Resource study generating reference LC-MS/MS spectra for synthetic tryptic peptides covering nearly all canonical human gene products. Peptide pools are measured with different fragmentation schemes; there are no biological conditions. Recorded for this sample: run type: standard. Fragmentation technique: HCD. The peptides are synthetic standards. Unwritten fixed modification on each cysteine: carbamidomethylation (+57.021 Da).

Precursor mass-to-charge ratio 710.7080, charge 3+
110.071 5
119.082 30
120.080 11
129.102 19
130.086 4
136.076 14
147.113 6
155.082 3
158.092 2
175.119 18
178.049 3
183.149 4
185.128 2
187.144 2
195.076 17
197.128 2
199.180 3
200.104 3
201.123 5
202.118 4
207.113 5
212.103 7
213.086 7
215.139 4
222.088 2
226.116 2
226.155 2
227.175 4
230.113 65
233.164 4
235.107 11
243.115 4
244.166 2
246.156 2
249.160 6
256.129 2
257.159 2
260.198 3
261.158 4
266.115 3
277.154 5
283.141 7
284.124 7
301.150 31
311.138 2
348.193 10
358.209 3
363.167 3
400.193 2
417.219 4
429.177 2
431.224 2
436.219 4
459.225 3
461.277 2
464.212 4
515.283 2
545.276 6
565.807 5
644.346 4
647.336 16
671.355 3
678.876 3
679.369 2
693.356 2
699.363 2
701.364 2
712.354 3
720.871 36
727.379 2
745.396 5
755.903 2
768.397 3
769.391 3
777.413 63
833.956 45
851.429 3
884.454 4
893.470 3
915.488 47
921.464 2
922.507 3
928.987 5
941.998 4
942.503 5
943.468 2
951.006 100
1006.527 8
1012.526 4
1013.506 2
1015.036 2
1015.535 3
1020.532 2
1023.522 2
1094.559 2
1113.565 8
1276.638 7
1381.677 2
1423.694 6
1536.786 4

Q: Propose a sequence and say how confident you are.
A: TQAYILFYTQRTVQGNAR, probability 99%

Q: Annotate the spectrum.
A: imm(F) 120.080; imm(Y) 136.076; y1-NH3 158.092; y1 175.119; internal-IL-CO 199.180; internal-QA 200.104; internal-TV 201.123; a2 202.118; internal-AY-CO 207.113; b2-H2O 212.103; b2-NH3 213.086; internal-IL 227.175; b2 230.113; internal-LF-CO 233.164; internal-AY 235.107; y2 246.156; internal-YI-CO 249.160; internal-LF 261.158; internal-YI 277.154; b3-H2O 283.141; b3-NH3 284.124; b3 301.150; internal-FY 311.138; internal-AYI 348.193; internal-QAY 363.167; y4-NH3 400.193; y4 417.219; a4 436.219; internal-AYIL 461.277; b4 464.212; y9++ 515.283; y5 545.276; y10++ 565.807; y6 644.346; y11++ 647.336; b11++ 693.356; y12-NH3++ 712.354; y12++ 720.871; y7-H2O 727.379; y7 745.396; y13-H2O++ 768.397; y13++ 777.413; y14++ 833.956; y15++ 915.488; y16-H2O++ 941.998; y16-NH3++ 942.503; y16++ 951.006; y17-NH3++ 1006.527; y9-NH3 1012.526; y17++ 1015.036; y17++ isotope 1015.535; y10-NH3 1113.565; y11-NH3 1276.638; y12-NH3 1423.694; y13-NH3 1536.786

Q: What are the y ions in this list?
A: y1, y2, y4, y5, y6, y7, y9, y10, y11, y12, y13, y14, y15, y16 and y17.

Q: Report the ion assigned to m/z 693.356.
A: mz=693.356; ion=b11++; description=the first 11 residues (TQAYILFYTQR), charge 2+

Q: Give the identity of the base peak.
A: Peak at m/z 951.006, assigned y16++: the last 16 residues (AYILFYTQRTVQGNAR), charge 2+.

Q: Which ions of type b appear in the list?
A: b2, b3, b4 and b11.